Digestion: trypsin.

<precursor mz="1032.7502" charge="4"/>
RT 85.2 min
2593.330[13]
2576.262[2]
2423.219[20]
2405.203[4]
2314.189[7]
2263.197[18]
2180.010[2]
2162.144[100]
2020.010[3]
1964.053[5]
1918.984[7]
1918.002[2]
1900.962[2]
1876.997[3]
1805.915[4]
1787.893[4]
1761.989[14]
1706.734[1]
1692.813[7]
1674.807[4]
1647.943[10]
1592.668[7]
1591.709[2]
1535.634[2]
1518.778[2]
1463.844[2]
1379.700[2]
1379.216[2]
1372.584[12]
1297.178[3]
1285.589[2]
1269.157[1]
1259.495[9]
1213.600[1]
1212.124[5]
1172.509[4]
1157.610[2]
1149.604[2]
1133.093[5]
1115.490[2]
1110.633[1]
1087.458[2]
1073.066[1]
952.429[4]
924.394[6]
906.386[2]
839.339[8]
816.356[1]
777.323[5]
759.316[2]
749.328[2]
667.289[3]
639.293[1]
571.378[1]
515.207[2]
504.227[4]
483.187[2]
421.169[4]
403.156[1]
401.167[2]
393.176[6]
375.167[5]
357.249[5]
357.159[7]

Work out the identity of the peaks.
2162.144 y21, 2423.219 y23, 2263.197 y22, 1761.989 y17, 2593.330 y25, 1372.584 b12, 1647.943 y16, 1259.495 b11, 1592.668 b14, 357.159 internal PC(cam)V, 393.176 a4, 924.394 b8, 1212.124 y23^2, 777.323 b7, 1964.053 y19, 357.249 y3, 375.167 internal LC(cam)T, 1805.915 y33^2, 2405.203 y23-H2O, 504.227 internal PC(cam)VF, 421.169 b4, 667.289 internal PC(cam)VFY, 1876.997 y18, 1297.178 y25^2, 759.316 b7-H2O, 906.386 b8-H2O, 1463.844 y14, 2576.262 y25-NH3, 515.207 internal PTSDN, 1087.458 b9, 1535.634 b13, 401.167 internal PTSD, 483.187 internal FYGD, 749.328 a7, 1073.066 y21-NH3^2, 571.378 y5, 403.156 b4-H2O

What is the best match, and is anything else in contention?
EAGYPC(cam)VFYGDLYGLC(cam)TPTSDNPSPTRPTSGPVTILPK - high

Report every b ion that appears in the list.
b4, b7, b8, b9, b11, b12, b13 and b14.

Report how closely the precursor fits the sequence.
m/z (calc) = 1032.7487; error = +1.5 ppm.

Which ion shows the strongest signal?
Ion: y21. m/z: 2162.144. Corresponds to the last 21 residues (PTSDNPSPTRPTSGPVTILPK), charge 1+.

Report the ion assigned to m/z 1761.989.
m/z 1761.989 represents y17, namely the last 17 residues (NPSPTRPTSGPVTILPK), charge 1+.